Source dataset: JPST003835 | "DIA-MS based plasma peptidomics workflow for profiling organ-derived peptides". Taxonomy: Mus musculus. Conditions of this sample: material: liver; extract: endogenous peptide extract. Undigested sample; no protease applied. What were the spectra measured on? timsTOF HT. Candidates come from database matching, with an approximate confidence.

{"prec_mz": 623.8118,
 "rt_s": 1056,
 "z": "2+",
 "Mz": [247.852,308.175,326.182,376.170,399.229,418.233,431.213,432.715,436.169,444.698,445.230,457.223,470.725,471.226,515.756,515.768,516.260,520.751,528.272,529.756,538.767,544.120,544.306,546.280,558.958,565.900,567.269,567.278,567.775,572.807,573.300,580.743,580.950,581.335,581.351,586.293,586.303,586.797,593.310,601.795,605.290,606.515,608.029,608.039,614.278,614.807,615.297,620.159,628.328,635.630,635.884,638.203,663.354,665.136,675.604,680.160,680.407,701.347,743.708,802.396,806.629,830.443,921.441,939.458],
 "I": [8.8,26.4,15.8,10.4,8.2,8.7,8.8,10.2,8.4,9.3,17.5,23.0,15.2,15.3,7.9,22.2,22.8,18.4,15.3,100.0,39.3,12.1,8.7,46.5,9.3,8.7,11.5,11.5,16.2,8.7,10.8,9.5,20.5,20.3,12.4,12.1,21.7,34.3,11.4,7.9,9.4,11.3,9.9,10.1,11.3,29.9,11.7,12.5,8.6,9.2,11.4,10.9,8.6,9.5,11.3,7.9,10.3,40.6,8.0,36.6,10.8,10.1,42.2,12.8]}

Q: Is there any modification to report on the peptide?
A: None to report.

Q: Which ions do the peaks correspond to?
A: b3 (308.175) | y3 (326.182) | int PFM (376.170) | b4 (445.230) | y4 (457.223) | b9-18(2+) (520.751) | b5-18 (528.272) | b9(2+) (529.756) | y9(2+) (538.767) | b5 (546.280) | y10(2+) (567.269) | y10(2+) isotope (567.775) | b10(2+) (586.293) | p-18(2+) (614.807) | p-17(2+) (615.297) | y6 (701.347) | y7 (802.396) | b8 (921.441) | y8 (939.458)

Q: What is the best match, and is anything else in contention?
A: LGHHTPFMHLG
Estimated confidence: very high, 99%